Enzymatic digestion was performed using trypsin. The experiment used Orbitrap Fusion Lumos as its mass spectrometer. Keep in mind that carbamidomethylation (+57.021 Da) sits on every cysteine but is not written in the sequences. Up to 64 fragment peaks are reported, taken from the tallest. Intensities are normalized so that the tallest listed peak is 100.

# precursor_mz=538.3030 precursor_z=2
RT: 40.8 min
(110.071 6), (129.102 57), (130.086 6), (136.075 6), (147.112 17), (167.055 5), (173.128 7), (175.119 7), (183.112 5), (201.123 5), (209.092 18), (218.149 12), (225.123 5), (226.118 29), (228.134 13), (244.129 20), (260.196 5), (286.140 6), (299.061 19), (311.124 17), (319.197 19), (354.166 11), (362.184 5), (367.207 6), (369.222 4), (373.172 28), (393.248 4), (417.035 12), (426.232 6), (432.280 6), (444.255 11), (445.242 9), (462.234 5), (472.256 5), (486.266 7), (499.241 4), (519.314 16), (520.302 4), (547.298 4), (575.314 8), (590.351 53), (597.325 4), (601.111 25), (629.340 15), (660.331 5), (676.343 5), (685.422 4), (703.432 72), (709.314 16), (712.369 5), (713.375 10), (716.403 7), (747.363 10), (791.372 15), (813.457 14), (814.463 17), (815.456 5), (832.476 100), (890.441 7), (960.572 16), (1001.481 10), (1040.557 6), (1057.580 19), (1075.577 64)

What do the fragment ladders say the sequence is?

Precursor m/z = 538.3030, charge = 2+, neutral mass = 1074.591 Da.

The y series goes from the C-terminus, and its starting value is water plus a proton (19.018):
y1 147.112: +128.094 = K
y2 218.149: +71.037 = A
y3 319.197: +101.048 = T
y4 432.280: +113.083 = L/I
y5 519.314: +87.034 = S
y6 590.351: +71.037 = A
y7 703.432: +113.081 = L/I
y8 832.476: +129.044 = E
y9 960.572: +128.096 = K
Last y ion to whole peptide (MH+): 115.03 = D

Stepping through the b ions from the N-terminus, beginning from a proton (1.007):
b2 244.129: +243.122 = tentatively D + K, or R + S, order unknown
b3 373.172: +129.043 = E

So the match is DKEIASLTAK, and its mass works out to 1074.592 Da. Caveat: nothing in these steps tells L from I.

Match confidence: very high
What each peak is: y1 = 147.112, y2 = 218.149, y3 = 319.197, y4 = 432.280, y5 = 519.314, y6 = 590.351, y7 = 703.432, y8 = 832.476, y9 = 960.572, b2 = 244.129, b3 = 373.172, y1-H2O = 129.102, y1-NH3 = 130.086, y2-NH3 = 201.123, y7-H2O = 685.422, y8-H2O = 814.463, y8-NH3 = 815.456, b2-H2O = 226.118